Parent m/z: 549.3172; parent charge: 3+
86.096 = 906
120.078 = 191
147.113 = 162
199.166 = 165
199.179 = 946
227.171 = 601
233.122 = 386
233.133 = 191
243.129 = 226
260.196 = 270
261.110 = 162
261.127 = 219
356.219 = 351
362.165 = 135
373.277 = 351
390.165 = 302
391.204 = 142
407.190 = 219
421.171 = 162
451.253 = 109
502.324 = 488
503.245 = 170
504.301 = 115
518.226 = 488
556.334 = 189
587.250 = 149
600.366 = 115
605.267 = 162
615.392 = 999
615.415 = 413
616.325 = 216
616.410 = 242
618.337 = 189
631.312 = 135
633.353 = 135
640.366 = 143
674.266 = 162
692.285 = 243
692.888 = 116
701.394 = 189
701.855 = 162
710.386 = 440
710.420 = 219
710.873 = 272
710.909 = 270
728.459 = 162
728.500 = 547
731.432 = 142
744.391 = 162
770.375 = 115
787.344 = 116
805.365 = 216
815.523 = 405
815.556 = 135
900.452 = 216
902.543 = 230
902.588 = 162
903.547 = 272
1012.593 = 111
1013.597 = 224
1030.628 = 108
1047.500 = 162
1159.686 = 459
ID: LLPYEQSSLLELIK (almost certain)
Modified residues: none; Theoretical neutral mass: 1644.9338 Da; Error: -2.5 ppm; Organism: Homo sapiens; Stretches of unproven order: P3-E5
Peak labels:
199.179 → a2
86.096 → imm(L/I)
227.171 → b2
728.500 → y6
502.324 → y4
518.226 → internal PYEQ
710.386 → y12^2
615.415 → y5
815.523 → y7
356.219 → internal LLE
373.277 → y3
390.165 → internal PYE
260.196 → y2
692.285 → internal PYEQSS
902.543 → y8
1013.597 → y9-NH3
616.325 → b5
900.452 → b8-H2O
701.394 → y12-H2O^2
503.245 → internal LPYE
421.171 → internal YEQ
147.113 → y1
744.391 → b6
1012.593 → y9-H2O
1030.628 → y9

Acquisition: Source species: Homo sapiens. The proteins were cleaved with trypsin. Tandem mass spectra were obtained on TripleTOF 5600.